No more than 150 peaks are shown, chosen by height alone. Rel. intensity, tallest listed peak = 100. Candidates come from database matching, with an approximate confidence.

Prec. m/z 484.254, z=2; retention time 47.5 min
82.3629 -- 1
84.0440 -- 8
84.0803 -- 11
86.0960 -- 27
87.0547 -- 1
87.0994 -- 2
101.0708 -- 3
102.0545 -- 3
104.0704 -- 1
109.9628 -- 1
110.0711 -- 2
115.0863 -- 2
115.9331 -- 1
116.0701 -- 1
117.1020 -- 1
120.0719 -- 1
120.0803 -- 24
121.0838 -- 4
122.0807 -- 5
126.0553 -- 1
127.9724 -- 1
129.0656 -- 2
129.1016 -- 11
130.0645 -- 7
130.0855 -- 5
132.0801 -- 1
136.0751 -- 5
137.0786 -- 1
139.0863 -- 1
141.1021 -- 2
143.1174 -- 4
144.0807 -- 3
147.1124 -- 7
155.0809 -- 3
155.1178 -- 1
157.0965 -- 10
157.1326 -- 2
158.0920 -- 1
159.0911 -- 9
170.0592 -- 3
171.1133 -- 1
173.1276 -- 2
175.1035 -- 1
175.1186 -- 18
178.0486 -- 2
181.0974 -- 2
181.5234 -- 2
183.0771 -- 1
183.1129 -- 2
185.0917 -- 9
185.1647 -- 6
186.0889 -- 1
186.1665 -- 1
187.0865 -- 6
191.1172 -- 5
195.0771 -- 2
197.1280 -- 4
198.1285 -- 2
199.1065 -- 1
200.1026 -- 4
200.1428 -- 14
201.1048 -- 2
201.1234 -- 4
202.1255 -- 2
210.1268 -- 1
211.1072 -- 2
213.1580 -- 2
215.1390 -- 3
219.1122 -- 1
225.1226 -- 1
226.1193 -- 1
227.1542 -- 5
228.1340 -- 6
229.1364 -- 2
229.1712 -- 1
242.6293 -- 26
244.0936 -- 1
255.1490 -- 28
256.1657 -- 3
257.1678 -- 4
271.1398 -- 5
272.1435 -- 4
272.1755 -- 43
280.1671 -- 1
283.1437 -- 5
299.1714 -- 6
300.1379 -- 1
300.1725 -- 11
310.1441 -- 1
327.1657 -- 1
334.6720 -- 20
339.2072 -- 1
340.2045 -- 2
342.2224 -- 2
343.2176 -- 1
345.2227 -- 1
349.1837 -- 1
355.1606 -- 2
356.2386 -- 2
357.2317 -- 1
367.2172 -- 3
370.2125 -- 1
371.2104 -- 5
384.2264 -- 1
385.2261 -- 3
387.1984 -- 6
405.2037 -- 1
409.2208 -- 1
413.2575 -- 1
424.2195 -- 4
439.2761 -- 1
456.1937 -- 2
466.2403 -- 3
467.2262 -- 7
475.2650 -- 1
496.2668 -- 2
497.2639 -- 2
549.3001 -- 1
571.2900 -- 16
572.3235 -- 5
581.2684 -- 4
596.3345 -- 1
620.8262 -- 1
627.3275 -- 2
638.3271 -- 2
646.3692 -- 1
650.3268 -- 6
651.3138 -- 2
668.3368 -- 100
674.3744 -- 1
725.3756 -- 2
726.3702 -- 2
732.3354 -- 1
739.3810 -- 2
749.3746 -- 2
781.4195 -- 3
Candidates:
1. WLPSPPDR: high, 99%
Calculated mass: 966.4923 Da; Matched intensity: 45%; Cleavages seen: 5 of 7; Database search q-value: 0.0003; Source protein: Uncharacterized protein (KIW84_058005, A0A9D4X4T1); Location: 68-75
Fragment assignments: Imm-L/I at 86.0960, Imm-L/I isotope at 87.0994, internal PS-CO at 157.0965, y1-NH3 at 158.0920, Imm-W at 159.0911, y1 at 175.1186, internal PS at 185.0917, y4^2 at 242.6293, a2 at 272.1755, b2 at 300.1725, y6^2 at 334.6720, y3 at 387.1984, b4-H2O at 466.2403, y4-NH3 at 467.2262, y6-H2O at 650.3268, y6-NH3 at 651.3138, y6 at 668.3368, y7 at 781.4195

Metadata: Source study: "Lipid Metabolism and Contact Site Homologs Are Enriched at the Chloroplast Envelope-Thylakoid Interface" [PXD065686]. organism=Lathyrus oleraceus. Experimental condition: material: chloroplast membrane fraction; extract: sucrose gradient membrane fraction, in-gel tryptic digest. Peptides were generated by digestion with trypsin. These spectra were measured on Orbitrap Eclipse.